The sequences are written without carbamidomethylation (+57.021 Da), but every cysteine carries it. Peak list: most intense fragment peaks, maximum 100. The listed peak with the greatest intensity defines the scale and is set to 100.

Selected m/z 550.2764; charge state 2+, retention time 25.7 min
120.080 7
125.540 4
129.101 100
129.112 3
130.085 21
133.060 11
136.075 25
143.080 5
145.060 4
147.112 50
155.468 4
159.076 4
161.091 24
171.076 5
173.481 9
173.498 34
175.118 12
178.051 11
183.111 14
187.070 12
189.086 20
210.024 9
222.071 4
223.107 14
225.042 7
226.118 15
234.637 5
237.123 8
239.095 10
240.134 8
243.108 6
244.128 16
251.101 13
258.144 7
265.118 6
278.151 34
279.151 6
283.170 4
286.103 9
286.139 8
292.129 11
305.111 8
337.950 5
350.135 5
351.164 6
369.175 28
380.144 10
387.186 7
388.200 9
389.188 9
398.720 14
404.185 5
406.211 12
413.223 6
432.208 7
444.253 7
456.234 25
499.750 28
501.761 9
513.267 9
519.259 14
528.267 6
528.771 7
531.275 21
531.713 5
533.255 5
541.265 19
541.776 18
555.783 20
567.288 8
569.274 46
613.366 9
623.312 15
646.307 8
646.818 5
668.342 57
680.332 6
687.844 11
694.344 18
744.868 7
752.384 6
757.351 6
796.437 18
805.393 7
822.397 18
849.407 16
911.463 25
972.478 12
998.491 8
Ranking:
1) TSDKVYQMK, probability 99%
PTMs: none | Elemental formula: C47H78N12O16S | Monoisotopic mass: 1098.5379 Da | Share of listed intensity explained: 55% | Backbone bonds with an ion: 8 of 8 | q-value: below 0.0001 | Protein: Caspase-8 (Casp8, O89110) | Location: 223-231 | Organism: Mus musculus | Neutral mass: 1098.538 Da | Residues whose order the peaks leave open: none
Interpreted peaks:
129.101	y1-H2O
668.342	y5
147.112	y1
569.274	y4
278.151	y2
499.750	y8++
911.463	y7
456.234	y7++
136.075	immonium Y
161.091	a2
531.275	b5
130.085	y1-NH3
189.086	b2
541.265	precursor-H2O++
694.344	b6
796.437	y6
822.397	b7
244.128	int(DK)
398.720	y6++
406.211	y3
292.129	int(YQ)
388.200	y3-H2O
286.103	b3-H2O
513.267	b5-H2O
389.188	y3-NH3
998.491	y8
432.208	b4
171.076	b2-H2O

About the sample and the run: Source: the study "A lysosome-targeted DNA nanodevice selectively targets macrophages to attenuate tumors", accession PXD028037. Sampled organism(s): Mus musculus. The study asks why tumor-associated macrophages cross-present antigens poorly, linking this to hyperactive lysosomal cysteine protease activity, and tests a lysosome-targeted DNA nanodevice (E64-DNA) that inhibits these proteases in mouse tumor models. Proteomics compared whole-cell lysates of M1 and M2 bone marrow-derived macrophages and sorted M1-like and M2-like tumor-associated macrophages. enzyme=trypsin. Instrument: Orbitrap Fusion Lumos (fragmentation by HCD).